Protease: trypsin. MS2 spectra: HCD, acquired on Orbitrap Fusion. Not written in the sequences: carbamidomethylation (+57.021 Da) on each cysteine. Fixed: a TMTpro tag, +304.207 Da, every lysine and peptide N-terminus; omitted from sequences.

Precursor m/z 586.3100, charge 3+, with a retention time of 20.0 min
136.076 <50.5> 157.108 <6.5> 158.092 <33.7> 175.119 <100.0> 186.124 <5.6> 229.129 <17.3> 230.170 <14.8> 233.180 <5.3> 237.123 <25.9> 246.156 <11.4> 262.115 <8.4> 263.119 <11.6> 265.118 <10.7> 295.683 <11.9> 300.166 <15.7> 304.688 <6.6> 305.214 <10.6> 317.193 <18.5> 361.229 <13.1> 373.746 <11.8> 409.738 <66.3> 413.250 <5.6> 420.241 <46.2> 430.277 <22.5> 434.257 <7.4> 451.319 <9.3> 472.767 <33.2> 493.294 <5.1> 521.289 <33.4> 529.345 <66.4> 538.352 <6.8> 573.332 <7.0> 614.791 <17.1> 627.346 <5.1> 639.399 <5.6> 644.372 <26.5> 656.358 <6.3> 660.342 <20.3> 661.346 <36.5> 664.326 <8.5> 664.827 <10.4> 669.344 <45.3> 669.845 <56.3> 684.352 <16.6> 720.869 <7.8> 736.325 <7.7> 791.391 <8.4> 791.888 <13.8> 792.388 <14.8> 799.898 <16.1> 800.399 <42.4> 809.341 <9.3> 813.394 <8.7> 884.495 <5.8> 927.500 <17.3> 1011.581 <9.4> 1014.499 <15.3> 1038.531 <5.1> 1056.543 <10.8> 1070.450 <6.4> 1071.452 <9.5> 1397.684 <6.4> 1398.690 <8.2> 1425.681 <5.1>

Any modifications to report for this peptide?
Nope.

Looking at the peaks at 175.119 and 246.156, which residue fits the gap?
Gap 71.037: alanine (A), residue mass 71.037.

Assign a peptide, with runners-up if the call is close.
1. DTYEGSRDVLAAR | very high, 99%

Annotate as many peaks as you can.
y1 (175.119), y2 (246.156), y3 (317.193), y4 (430.277), y5 (529.345), y6 (644.372), y9²⁺ (472.767), y12²⁺ (669.344), b1 (420.241), b2 (521.289), b3 (684.352), b4 (813.394), b8²⁺ (614.791), b9²⁺ (664.326), b10²⁺ (720.869), y1-H2O (157.108), y1-NH3 (158.092), y2-NH3 (229.129), y3-NH3 (300.166), y4-NH3 (413.250), y6-NH3 (627.346), y9-NH3 (927.500), y10-NH3 (1056.543), y12-H2O²⁺ (660.342), a2 (493.294), a3 (656.358), TY-CO internal (237.123), TY internal (265.118), Imm-Y (136.076), intact tag (305.214), b9²⁺ isotope (664.827), y12²⁺ isotope (669.845)